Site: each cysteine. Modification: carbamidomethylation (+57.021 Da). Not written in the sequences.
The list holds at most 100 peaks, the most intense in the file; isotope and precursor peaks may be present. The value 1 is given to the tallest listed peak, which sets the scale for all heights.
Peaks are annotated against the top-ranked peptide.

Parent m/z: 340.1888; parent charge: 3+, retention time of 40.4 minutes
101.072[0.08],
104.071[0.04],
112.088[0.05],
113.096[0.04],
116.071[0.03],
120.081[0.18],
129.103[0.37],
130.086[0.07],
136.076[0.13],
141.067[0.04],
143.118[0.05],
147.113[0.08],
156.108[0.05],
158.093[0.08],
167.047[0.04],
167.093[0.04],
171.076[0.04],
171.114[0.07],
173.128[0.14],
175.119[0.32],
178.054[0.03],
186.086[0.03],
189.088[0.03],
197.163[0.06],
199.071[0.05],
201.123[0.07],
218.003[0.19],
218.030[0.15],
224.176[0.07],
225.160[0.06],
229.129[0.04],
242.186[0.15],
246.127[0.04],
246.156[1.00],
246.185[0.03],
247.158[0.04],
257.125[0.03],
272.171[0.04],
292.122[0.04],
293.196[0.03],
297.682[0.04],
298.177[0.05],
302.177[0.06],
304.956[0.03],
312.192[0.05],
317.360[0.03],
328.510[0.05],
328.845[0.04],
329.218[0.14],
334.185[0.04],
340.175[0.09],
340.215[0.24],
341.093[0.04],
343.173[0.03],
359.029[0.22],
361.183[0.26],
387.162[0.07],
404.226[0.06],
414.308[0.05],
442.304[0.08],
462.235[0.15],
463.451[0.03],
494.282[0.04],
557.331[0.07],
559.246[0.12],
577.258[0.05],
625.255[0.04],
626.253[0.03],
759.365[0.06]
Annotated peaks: 175.12 is y(1) +R, 246.16 is y(2) +A, 361.18 is y(3) +D, 462.24 is y(4) +T, 577.26 is y(5) +D, 242.19 is b(2) +KL, 329.22 is b(3) +S, 442.30 is b(4) +L, 557.33 is b(5) +D, 158.09 is y(1)-NH3, 229.13 is y(2)-NH3, 343.17 is y(3)-H2O, 559.25 is y(5)-H2O, 759.37 is y(7)-H2O, 224.18 is b(2)-H2O, 225.16 is b(2)-NH3, 312.19 is b(3)-NH3, 156.11 is b(3)-H2O²⁺, 414.31 is a(4), 334.19 is precursor-H2O³⁺, 173.13 is int(LS-CO), 201.12 is int(LS), 112.09 is imm R-NH3, 247.16 is y(2)+i
Possible peptides: {"KLSLDTDAR": "99%"}
Molecular formula: C42H75N13O16 | Calculated mass: 1017.5455 Da | Error: -0.9 ppm | Explained intensity: 49% | From protein: SAFB-like transcription modulator (SLTM, Q9NWH9) | Protein positions: 746-754 | Protein's organism: Homo sapiens

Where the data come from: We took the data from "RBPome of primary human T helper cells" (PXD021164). Sample origin: Homo sapiens. Experimental condition: material: CD4+ T helper cells (TH0 culture); treatment: UV crosslinking; extract: oligo-dT RNA interactome capture eluate, RNase treated. The digest was prepared with trypsin. The spectra come from Q Exactive HF, and fragmentation was by HCD.